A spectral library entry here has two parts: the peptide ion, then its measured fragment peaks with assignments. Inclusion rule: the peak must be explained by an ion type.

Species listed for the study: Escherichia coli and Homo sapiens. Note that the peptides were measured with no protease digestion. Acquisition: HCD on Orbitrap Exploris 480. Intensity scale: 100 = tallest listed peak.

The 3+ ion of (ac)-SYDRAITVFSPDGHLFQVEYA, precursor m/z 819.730
<pre>
110.071 | 9 <imm. H>
120.081 | 24 <imm. F>
136.076 | 100 <imm. Y>
173.129 | 3 <int(TV-CO)>
201.124 | 4 <int(TV)>
229.119 | 4 <int(VE)>
235.108 | 3 <y2-H2O+>
253.119 | 26 <y2+>
265.119 | 4 <a2+>
275.103 | 3 <b2-H2O+>
334.177 | 10 <int(VFS)>
748.362 | 7 <b6+>
794.875 | 16 <b14++>
795.376 | 19 <b14++ 13C>
831.402 | 6 <b7-H2O+>
849.412 | 9 <b7+>
851.419 | 15 <b15++>
920.486 | 3 <a8+>
924.952 | 11 <b16++>
948.479 | 18 <b8+>
988.981 | 22 <b17++>
1038.519 | 9 <b18++>
1095.545 | 11 <b9+>
1103.047 | 12 <b19++>
1182.581 | 9 <b10+>
1394.659 | 4 <b12+>
1451.694 | 4 <b13+>
</pre>
Estimated confidence: secure

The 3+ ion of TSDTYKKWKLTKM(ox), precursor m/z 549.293
<pre>
136.076 | 43 <imm. Y>
159.092 | 17 <imm. W>
161.092 | 100 <a2+>
166.053 | 46 <y1+>
171.077 | 15 <b2-H2O+>
189.087 | 58 <b2+>
230.150 | 26 <y2-CH4SO+>
286.104 | 20 <b3-H2O+>
292.166 | 16 <int(YK)>
294.149 | 19 <y2+>
304.113 | 15 <b3+>
395.196 | 23 <y3+>
508.281 | 30 <y4+>
515.612 | 29 <y12+++>
527.957 | 15 <prec-CH4SO+++>
543.292 | 25 <prec-H2O+++>
589.361 | 16 <y9-CH4SO++>
621.357 | 23 <y9++>
636.372 | 25 <y5+>
671.882 | 40 <y10++>
697.398 | 29 <y11-CH4SO++>
720.391 | 16 <y11-H2O++>
720.889 | 17 <y11-H2O++ 13C>
729.395 | 95 <y11++>
740.911 | 39 <b12++>
763.910 | 14 <y12-H2O++>
764.402 | 15 <y12-NH3++>
772.913 | 75 <y12++>
822.451 | 36 <y6+>
950.549 | 30 <y7+>
</pre>
Estimated confidence: secure

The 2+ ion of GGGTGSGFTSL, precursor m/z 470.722
<pre>
115.050 | 15 <b2+>
120.081 | 36 <imm. F>
131.082 | 8 <int(GT-CO)>
132.102 | 92 <y1+>
159.076 | 12 <int(GT)>
161.092 | 10 <int(TS-CO)>
171.076 | 11 <int(TS-H2O)>
172.072 | 12 <b3+>
177.103 | 7 <int(GF-CO)>
189.087 | 28 <int(TS)>
201.123 | 17 <y2-H2O+>
205.097 | 6 <int(GF)>
219.134 | 100 <y2+>
245.125 | 8 <a4+>
249.124 | 6 <int(FT)>
255.109 | 9 <b4-H2O+>
273.119 | 16 <b4+>
288.135 | 9 <int(GFT-H2O)>
306.146 | 8 <int(GFT)>
312.130 | 9 <b5-H2O+>
320.184 | 11 <y3+>
330.145 | 9 <b5+>
399.163 | 18 <b6-H2O+>
456.183 | 19 <b7-H2O+>
603.252 | 28 <b8-H2O+>
704.298 | 16 <b9-H2O+>
791.333 | 9 <b10-H2O+>
</pre>
Estimated confidence: secure

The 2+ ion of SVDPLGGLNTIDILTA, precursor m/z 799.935
<pre>
159.113 | 47 <a2+>
173.093 | 19 <y2-H2O+>
187.108 | 33 <b2+>
191.103 | 100 <y2+>
302.136 | 26 <b3+>
399.189 | 14 <b4+>
512.271 | 10 <b5+>
626.318 | 10 <b7+>
739.401 | 24 <b8+>
853.448 | 12 <b9+>
954.495 | 19 <b10+>
1013.544 | 20 <y10-NH3+>
1164.589 | 10 <b12-H2O+>
1182.603 | 44 <b12+>
1278.670 | 10 <b13-NH3+>
1295.685 | 16 <b13+>
</pre>
Estimated confidence: secure

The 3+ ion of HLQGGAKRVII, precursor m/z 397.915
<pre>
110.071 | 100 <imm. H>
132.102 | 40 <y1+>
223.155 | 31 <a2+>
245.186 | 12 <y2+>
251.150 | 45 <b2+>
424.746 | 18 <b8++>
436.233 | 12 <b4+>
462.789 | 18 <y9-NH3++>
465.765 | 13 <b9-NH3++>
471.294 | 8 <y9++>
474.284 | 15 <b9++>
493.254 | 9 <b5+>
500.348 | 24 <y4+>
527.840 | 23 <y10++>
530.823 | 16 <b10++>
813.533 | 23 <y8+>
</pre>
Estimated confidence: secure